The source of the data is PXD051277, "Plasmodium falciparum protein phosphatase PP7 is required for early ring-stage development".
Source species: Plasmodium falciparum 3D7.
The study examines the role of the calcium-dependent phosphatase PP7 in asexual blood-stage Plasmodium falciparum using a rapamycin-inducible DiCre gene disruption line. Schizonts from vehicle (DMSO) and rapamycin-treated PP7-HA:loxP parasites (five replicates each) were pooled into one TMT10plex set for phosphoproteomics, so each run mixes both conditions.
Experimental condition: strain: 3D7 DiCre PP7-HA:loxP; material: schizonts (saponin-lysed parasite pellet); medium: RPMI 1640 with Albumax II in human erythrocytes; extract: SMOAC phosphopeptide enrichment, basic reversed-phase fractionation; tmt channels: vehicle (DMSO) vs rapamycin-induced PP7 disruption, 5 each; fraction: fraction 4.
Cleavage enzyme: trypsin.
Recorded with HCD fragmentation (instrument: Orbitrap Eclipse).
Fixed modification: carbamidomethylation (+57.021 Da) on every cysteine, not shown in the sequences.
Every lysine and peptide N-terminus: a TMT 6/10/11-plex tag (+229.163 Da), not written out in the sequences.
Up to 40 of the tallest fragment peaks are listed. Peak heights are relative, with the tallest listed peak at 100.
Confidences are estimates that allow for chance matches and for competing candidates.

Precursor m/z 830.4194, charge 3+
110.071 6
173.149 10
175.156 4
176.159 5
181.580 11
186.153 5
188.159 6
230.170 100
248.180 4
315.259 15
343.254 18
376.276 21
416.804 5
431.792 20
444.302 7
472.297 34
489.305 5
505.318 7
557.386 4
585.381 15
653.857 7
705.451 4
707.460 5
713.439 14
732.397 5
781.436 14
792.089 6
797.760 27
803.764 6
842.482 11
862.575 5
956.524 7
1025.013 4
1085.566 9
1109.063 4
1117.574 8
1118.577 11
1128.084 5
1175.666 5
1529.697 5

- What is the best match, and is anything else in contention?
  IEIQENEMES[Phospho]DKEK - confident, 99%

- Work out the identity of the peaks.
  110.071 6 n/a
173.149 10 n/a
175.156 4 n/a
176.159 5 n/a
181.580 11 n/a
186.153 5 n/a
188.159 6 n/a
230.170 100 tag ion
248.180 4 n/a
315.259 15 a1
343.254 18 b1
376.276 21 y1
416.804 5 n/a
431.792 20 y3(2+)
444.302 7 a2
472.297 34 b2
489.305 5 y4(2+)
505.318 7 y2
557.386 4 a3
585.381 15 b3
653.857 7 y7-H3PO4(2+)
705.451 4 n/a
707.460 5 n/a
713.439 14 b4
732.397 5 n/a
781.436 14 n/a
792.089 6 n/a
797.760 27 prec-H3PO4(3+)
803.764 6 n/a
842.482 11 b5
862.575 5 y3
956.524 7 b6
1025.013 4 y13-H3PO4(2+)
1085.566 9 b7
1109.063 4 n/a
1117.574 8 n/a
1118.577 11 n/a
1128.084 5 n/a
1175.666 5 y6-H3PO4
1529.697 5 b11-H3PO4